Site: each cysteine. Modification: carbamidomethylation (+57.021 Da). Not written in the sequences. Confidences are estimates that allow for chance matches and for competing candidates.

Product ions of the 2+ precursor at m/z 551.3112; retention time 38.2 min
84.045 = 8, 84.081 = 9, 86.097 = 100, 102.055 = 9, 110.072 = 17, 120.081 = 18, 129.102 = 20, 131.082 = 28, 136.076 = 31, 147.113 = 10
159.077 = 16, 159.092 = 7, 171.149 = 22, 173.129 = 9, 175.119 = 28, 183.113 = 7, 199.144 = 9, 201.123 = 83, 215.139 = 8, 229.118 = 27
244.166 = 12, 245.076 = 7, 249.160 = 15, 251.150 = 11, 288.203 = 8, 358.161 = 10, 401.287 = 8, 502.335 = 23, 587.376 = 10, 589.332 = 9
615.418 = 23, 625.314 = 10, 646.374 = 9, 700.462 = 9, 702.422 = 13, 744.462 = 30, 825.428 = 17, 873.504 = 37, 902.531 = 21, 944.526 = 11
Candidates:
* DLEELTLIR, probability 99%
Modifications: none
Formula: C48H84N12O17
Mass error: +0.1 ppm
Explained intensity: 53%
Bonds covered: 7 of 8
Identified fragments: 84.045 is imm E-H2O, 86.097 is imm L/I, 102.055 is imm E, 175.119 is y1, 201.123 is a2, 215.139 is internal LT, 229.118 is b2, 288.203 is y2, 358.161 is b3, 401.287 is y3, 502.335 is y4, 615.418 is y5, 744.462 is y6, 873.504 is y7

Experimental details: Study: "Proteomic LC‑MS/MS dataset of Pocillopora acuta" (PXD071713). The analysed material came from Pocillopora acuta. Experimental condition: material: whole larvae (pool of 10); time: stage 4 settler. The proteins were cleaved with trypsin. Note that the data were acquired on Q Exactive HF with HCD fragmentation.